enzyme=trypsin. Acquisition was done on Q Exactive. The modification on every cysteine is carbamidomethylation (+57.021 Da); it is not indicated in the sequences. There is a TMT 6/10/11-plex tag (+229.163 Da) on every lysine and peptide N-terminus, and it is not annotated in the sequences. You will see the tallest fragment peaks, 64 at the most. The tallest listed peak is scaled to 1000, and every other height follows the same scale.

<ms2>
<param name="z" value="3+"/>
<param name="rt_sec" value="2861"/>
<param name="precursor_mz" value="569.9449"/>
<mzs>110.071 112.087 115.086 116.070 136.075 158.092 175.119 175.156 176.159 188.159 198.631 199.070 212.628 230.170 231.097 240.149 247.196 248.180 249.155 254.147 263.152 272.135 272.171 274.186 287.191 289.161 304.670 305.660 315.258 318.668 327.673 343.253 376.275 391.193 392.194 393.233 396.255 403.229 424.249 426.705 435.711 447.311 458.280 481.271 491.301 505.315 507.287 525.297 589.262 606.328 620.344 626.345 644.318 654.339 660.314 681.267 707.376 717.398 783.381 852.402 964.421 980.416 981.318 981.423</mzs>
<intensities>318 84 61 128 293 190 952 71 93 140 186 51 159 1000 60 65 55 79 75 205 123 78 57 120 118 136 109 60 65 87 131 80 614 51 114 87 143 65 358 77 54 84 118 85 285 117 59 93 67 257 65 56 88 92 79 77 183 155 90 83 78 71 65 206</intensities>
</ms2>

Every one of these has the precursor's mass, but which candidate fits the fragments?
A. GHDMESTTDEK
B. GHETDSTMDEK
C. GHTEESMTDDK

Final answer: C, GHTEESMTDDK. In terms of matched b and y ions, the counts are 6 for A, 8 for B and 14 for C.

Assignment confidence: 0.99
What each peak is: 376.275 -> y1+ | 491.301 -> y2+ | 606.328 -> y3+ | 707.376 -> y4+ | 287.191 -> b1+ | 424.249 -> b2+ | 212.628 -> b2++ | 525.297 -> b3+ | 263.152 -> b3++ | 654.339 -> b4+ | 327.673 -> b4++ | 783.381 -> b5+ | 392.194 -> b5++ | 435.711 -> b6++ | 507.287 -> b3-H2O+ | 254.147 -> b3-H2O++ | 318.668 -> b4-H2O++ | 852.402 -> b6-H2O+ | 426.705 -> b6-H2O++ | 396.255 -> a2+ | 626.345 -> a4+ | 110.071 -> imm(H) | 230.170 -> cleaved tag